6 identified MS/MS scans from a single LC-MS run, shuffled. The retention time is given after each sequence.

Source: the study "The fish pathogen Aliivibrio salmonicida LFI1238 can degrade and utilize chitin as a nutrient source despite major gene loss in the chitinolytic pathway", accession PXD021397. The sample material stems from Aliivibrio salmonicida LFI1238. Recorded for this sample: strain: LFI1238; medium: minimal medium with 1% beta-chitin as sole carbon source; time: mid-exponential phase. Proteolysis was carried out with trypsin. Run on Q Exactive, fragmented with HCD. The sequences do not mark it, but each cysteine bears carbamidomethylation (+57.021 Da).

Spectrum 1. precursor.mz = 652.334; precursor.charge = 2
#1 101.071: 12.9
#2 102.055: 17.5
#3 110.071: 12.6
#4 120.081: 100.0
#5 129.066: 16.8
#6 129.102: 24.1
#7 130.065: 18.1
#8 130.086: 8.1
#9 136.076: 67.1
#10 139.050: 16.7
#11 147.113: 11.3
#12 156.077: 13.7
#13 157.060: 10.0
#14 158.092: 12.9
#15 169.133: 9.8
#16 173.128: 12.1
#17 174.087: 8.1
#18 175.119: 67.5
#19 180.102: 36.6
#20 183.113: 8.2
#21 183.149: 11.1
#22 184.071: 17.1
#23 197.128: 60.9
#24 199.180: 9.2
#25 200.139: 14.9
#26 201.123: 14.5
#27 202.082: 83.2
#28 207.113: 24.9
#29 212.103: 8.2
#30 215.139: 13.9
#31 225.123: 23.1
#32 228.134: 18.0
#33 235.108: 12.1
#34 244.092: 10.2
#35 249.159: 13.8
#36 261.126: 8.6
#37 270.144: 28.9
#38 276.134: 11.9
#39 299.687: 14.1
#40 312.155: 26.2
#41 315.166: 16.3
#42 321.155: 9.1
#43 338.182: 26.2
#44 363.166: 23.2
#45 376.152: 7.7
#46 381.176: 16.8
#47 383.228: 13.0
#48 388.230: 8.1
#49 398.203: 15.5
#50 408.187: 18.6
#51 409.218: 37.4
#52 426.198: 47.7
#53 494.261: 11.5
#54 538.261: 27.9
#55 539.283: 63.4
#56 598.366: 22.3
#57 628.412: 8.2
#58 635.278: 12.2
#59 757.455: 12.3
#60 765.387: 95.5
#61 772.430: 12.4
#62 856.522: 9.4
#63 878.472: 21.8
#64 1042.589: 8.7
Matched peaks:
- y1, 175.119
- y2, 338.182
- y3, 409.218
- y4, 538.261
- y6, 765.387
- y7, 878.472
- b2, 225.123
- b3, 312.155
- b4, 426.198
- b5, 539.283
- y1-NH3, 158.092
- y2-NH3, 321.155
- y5-NH3, 635.278
- b2-H2O, 207.113
- b4-H2O, 408.187
- a2, 197.128
- a4, 398.203
- internal IS-CO, 173.128
- internal SN-CO, 174.087
- internal IS-H2O, 183.113
- internal SN-H2O, 184.071
- internal NL-CO, 200.139
- internal IS, 201.123
- internal SN, 202.082
- internal NL, 228.134
- internal AY, 235.108
- internal NE, 244.092
- internal ISN, 315.166
- Imm-Q, 101.071
- Imm-E, 102.055
- Imm-Y, 136.076
Rank 1: [Gln->pyro-Glu]-QISNLLNEAYR
Confidence: secure, 99%
Close rivals: none in contention
Recorded at 53.7 min

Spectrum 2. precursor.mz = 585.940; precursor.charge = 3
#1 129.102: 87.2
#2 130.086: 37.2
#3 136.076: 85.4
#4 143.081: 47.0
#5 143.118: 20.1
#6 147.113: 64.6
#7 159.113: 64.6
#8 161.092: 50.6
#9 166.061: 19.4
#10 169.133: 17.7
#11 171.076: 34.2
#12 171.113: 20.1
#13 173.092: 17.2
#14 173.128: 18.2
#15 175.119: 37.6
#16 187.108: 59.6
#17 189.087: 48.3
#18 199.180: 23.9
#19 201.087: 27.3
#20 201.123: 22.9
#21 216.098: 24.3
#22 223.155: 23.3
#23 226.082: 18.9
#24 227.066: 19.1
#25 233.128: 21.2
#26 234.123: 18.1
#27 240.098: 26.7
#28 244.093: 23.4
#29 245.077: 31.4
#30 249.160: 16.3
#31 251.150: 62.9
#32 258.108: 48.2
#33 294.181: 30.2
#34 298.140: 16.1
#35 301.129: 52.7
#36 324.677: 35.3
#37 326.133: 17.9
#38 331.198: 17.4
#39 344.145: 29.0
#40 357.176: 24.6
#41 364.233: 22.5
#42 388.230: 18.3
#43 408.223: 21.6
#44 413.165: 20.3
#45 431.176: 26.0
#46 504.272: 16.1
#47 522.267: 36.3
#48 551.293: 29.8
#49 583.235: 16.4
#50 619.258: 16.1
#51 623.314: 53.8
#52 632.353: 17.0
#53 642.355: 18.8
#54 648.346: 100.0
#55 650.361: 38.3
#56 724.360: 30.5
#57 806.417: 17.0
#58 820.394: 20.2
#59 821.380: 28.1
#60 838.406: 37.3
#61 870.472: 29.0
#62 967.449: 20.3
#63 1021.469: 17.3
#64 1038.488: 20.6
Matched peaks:
- y1, 147.113
- y2, 294.181
- y3, 408.223
- y4, 522.267
- y5, 623.314
- y6, 724.360
- y7, 838.406
- y8, 967.449
- y9, 1038.488
- b2, 189.087
- b6, 619.258
- y1-H2O, 129.102
- y1-NH3, 130.086
- y7-H2O, 820.394
- y7-NH3, 821.380
- b2-H2O, 171.076
- b3-H2O, 258.108
- b4-H2O, 357.176
- a2, 161.092
- internal VED-H2O, 326.133
- internal VED, 344.145
- internal SVED, 431.176
Rank 1: STSVEDVAENTTNNFK
Confidence: secure, 99%
Close rivals: none in contention
Recorded at 27.9 min

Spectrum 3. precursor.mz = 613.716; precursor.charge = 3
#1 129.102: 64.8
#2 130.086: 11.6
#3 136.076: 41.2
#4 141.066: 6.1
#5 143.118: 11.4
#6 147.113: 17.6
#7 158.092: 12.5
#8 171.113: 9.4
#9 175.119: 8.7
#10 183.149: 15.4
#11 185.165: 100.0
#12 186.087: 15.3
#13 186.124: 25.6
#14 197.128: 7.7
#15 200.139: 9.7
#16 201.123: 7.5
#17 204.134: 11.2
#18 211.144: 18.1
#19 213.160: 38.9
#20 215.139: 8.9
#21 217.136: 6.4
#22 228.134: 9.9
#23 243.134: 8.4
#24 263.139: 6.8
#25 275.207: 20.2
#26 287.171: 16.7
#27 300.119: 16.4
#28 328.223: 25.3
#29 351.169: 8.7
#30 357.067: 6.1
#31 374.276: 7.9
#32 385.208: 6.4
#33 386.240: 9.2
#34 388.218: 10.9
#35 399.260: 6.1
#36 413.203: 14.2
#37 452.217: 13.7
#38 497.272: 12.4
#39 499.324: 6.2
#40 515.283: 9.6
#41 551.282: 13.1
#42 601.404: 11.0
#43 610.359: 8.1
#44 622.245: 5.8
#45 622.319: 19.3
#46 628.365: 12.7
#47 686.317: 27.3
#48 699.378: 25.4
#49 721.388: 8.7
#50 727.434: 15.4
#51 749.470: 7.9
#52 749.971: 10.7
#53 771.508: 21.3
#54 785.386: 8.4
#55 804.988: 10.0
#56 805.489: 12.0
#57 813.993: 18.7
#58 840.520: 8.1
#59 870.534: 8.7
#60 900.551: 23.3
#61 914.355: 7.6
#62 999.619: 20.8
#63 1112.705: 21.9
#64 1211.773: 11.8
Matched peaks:
- y1, 147.113
- y2, 275.207
- y3, 374.276
- y5, 601.404
- y7, 771.508
- y8, 900.551
- y9, 999.619
- y10, 1112.705
- y11, 1211.773
- y14++, 749.470
- y15++, 813.993
- y16++, 870.534
- b2, 213.160
- b6, 628.365
- b7, 727.434
- b8, 840.520
- y1-H2O, 129.102
- y1-NH3, 130.086
- y15-H2O++, 804.988
- b6-H2O, 610.359
- a2, 185.165
- internal GI-CO, 143.118
- internal GI, 171.113
- internal GK, 186.124
- internal IN-CO, 200.139
- internal LE-CO, 215.139
- internal IN, 228.134
- internal LE, 243.134
- internal TGK, 287.171
- internal TGKV, 386.240
- y14++ isotope, 749.971
- y15-H2O++ isotope, 805.489
Rank 1: VLETGKVIVEGINLVKK
Confidence: secure, 99%
Close rivals: none in contention
Probable co-eluting peptide: NADYTGYEAAVAYTM[Oxidation]GK/3 at m/z 614.27, with b2 186.087, y2 204.134, y3 351.169, y4 452.217, b6 622.245, y6 686.317, y7 785.386, b8 914.355
Recorded at 33.6 min

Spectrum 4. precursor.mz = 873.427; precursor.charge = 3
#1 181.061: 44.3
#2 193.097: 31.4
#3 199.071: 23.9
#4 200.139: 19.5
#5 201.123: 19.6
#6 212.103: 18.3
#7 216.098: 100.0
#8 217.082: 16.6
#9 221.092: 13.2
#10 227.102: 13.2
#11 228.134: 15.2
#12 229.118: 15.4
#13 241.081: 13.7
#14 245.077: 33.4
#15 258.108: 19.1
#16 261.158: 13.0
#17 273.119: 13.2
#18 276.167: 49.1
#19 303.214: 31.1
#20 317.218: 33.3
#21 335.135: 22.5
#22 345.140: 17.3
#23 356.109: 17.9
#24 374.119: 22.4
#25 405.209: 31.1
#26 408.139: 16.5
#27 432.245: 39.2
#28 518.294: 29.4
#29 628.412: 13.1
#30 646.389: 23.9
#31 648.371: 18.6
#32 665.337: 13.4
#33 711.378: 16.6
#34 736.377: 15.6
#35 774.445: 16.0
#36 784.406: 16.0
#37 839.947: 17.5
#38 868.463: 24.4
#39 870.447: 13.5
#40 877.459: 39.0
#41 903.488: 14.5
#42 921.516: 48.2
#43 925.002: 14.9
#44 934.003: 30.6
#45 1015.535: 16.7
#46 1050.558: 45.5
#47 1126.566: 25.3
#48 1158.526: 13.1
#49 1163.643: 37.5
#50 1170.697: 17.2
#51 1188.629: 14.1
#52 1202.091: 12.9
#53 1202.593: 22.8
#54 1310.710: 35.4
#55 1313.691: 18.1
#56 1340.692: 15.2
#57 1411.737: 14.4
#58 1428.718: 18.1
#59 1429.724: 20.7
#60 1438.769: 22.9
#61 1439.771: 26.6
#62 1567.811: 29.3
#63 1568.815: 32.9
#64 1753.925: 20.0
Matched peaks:
- y2, 276.167
- y3, 405.209
- y4, 518.294
- y5, 646.389
- y6, 774.445
- y7, 921.516
- y8, 1050.558
- y9, 1163.643
- y10, 1310.710
- y11, 1438.769
- y12, 1567.811
- y12++, 784.406
- y14, 1753.925
- y14++, 877.459
- y15++, 934.003
- y16++, 1015.535
- y19++, 1202.091
- b2, 216.098
- b3, 345.140
- y11-NH3++, 711.378
- y15-H2O++, 925.002
- b2-NH3, 199.071
- internal LS, 201.123
- internal ED-CO, 217.082
- internal VE, 229.118
- internal ED, 245.077
- internal QE, 258.108
- internal FL, 261.158
- internal EDE-H2O, 356.109
- internal EDE, 374.119
- internal DEY, 408.139
- y19++ isotope, 1202.593
- y11 isotope, 1439.771
- y12 isotope, 1568.815
Rank 1: SQEDEYLSVEQFLEFQKIETR
Confidence: secure, 99%
Close rivals: none in contention
Probable co-eluting peptide: WASNALELGPGLATLNYLATTCRK/3 at m/z 874.12, with y2 303.214, y5 665.337, y6 736.377, y9 1126.566, y11 1340.692, y12 1411.737
Recorded at 52.9 min

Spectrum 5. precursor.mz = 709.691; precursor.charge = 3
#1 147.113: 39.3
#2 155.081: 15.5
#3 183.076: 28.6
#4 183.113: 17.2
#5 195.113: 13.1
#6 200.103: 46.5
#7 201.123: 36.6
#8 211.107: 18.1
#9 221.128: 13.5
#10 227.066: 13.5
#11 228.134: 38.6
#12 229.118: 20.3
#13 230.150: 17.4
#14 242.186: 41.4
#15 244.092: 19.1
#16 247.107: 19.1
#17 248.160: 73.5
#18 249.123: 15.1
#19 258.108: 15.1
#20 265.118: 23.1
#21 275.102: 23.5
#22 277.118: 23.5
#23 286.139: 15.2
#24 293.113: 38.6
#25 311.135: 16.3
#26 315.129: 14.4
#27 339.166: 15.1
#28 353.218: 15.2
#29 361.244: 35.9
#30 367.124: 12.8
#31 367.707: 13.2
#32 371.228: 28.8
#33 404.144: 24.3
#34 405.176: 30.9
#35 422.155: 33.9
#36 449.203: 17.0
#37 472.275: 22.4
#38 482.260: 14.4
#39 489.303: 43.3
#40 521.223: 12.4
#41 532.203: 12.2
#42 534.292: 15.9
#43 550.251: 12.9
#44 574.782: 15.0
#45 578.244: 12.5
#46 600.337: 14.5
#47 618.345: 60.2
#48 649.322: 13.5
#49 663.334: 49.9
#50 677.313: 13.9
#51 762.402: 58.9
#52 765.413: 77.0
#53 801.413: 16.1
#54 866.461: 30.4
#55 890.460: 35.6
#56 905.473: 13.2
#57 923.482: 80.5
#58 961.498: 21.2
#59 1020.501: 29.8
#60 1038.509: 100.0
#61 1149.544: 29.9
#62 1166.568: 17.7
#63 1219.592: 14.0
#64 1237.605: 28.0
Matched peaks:
- y1, 147.113
- y2, 248.160
- y3, 361.244
- y4, 489.303
- y5, 618.345
- y6, 765.413
- y7, 866.461
- y8, 923.482
- y9, 1038.509
- y10, 1166.568
- y11, 1237.605
- b2, 242.186
- b3, 371.228
- b4, 534.292
- b5, 663.334
- b6, 762.402
- b7, 890.460
- b8, 961.498
- y2-H2O, 230.150
- y4-NH3, 472.275
- y5-H2O, 600.337
- y8-H2O, 905.473
- y9-H2O, 1020.501
- y10-NH3, 1149.544
- y10-H2O++, 574.782
- y11-H2O, 1219.592
- b3-H2O, 353.218
- internal QA, 200.103
- internal EV-CO, 201.123
- internal EV-H2O, 211.107
- internal TF-CO, 221.128
- internal VQ, 228.134
- internal EV, 229.118
- internal QD, 244.092
- internal TF, 249.123
- internal EQ, 258.108
- internal EY-CO, 265.118
- internal EY-H2O, 275.102
- internal FE, 277.118
- internal EY, 293.113
- internal AQD, 315.129
- internal EYE-H2O, 404.144
- internal FEQ, 405.176
- internal EYE, 422.155
- internal EYEV, 521.223
- internal KEYE, 550.251
Rank 1: LKEYEVQAQDGTFEQITK
Confidence: secure, 99%
Close rivals: none in contention
Recorded at 26.7 min

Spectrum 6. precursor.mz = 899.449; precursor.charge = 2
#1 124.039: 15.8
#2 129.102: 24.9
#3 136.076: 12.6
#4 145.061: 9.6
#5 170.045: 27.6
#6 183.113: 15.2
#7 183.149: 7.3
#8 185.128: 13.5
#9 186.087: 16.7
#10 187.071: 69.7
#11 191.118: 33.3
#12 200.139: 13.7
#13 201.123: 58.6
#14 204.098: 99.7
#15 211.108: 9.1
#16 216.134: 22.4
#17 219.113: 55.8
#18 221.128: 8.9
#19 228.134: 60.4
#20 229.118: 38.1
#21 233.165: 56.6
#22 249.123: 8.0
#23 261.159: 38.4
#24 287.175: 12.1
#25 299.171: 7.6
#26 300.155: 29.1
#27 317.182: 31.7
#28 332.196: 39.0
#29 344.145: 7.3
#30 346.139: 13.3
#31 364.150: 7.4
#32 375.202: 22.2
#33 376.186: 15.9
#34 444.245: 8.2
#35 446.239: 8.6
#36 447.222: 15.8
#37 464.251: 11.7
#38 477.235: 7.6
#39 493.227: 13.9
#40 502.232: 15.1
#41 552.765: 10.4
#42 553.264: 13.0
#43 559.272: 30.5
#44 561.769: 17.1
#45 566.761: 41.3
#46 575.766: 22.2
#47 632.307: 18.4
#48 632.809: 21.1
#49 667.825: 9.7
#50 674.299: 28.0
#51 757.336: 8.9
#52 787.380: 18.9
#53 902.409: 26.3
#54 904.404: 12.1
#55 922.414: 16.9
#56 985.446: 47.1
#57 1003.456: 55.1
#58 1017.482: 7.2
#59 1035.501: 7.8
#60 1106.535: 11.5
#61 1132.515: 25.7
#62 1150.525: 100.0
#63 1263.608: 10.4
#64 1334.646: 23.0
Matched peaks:
- y2, 204.098
- y3, 317.182
- y4, 464.251
- b2, 229.118
- b4, 444.245
- b5, 559.272
- b6, 674.299
- b7, 787.380
- b8, 902.409
- b9, 1003.456
- b9++, 502.232
- b10, 1150.525
- b10++, 575.766
- b11, 1263.608
- b11++, 632.307
- b12, 1334.646
- b12++, 667.825
- y2-H2O, 186.087
- y2-NH3, 187.071
- y3-H2O, 299.171
- y3-NH3, 300.155
- y4-H2O, 446.239
- y4-NH3, 447.222
- b2-H2O, 211.108
- b9-H2O, 985.446
- b9-H2O++, 493.227
- b10-H2O, 1132.515
- b10-H2O++, 566.761
- a2, 201.123
- internal IA, 185.128
- internal AF-CO, 191.118
- internal LN-CO, 200.139
- internal SK, 216.134
- internal AF, 219.113
- internal TF-CO, 221.128
- internal LN, 228.134
- internal FI-CO, 233.165
- internal TF, 249.123
- internal FI, 261.159
- internal FIA, 332.196
- internal DDI, 344.145
- internal DTF-H2O, 346.139
- internal DTF, 364.150
- internal FLN, 375.202
- internal IDTF, 477.235
- b11++ isotope, 632.809
Rank 1: DISKDDIDTFIAFLNA
Confidence: secure, 99%
Close rivals: none in contention
Recorded at 77.0 min